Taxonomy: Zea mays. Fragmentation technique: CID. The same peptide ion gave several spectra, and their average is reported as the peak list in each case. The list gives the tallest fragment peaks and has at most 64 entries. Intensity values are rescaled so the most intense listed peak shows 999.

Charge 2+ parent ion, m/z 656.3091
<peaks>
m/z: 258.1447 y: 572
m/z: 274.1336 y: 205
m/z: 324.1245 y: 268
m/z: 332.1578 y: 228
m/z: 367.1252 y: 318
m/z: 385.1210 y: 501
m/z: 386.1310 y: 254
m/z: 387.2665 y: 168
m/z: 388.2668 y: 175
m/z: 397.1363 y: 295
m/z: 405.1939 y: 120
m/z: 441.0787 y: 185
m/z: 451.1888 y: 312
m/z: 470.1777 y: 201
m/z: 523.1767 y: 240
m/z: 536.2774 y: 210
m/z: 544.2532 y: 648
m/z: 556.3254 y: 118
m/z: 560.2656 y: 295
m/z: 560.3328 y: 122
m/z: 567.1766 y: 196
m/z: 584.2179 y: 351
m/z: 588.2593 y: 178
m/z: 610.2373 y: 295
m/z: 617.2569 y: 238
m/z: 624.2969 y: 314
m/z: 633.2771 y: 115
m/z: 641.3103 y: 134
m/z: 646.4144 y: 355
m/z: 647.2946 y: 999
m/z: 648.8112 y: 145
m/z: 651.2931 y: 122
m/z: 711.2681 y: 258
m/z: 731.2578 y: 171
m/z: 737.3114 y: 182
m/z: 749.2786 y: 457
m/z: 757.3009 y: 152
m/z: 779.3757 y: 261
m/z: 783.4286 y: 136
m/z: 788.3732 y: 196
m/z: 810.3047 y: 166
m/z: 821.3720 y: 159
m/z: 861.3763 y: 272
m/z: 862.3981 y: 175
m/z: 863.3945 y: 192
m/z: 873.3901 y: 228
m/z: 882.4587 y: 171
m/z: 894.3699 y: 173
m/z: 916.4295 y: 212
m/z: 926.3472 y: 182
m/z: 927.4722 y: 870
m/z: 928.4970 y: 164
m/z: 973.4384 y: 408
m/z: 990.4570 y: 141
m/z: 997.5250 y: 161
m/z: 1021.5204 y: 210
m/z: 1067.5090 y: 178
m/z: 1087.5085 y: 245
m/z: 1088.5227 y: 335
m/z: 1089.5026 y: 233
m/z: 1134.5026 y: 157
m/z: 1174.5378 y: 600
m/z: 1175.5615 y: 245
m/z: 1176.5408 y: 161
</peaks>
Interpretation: HSC[+57.0215]PQAEDIVR (prob. 99%)
Mods: carbamidomethylation on C3
Formula: C53H86N18O19S
Matched intensity: 30%
Bond coverage: 6 of 10
Order taken from the database: P4-Q5, A6-E7, I9-R11
Fragment matches:
ion	m/z
b3	385.1210
b3 iso1	386.1310
y3	387.2665
b7-NH3++	397.1363
y9++	544.2532
b5	610.2373
prec-H2O++	647.2946
b7	810.3047
y8	927.4722
y9	1087.5085
y10	1174.5378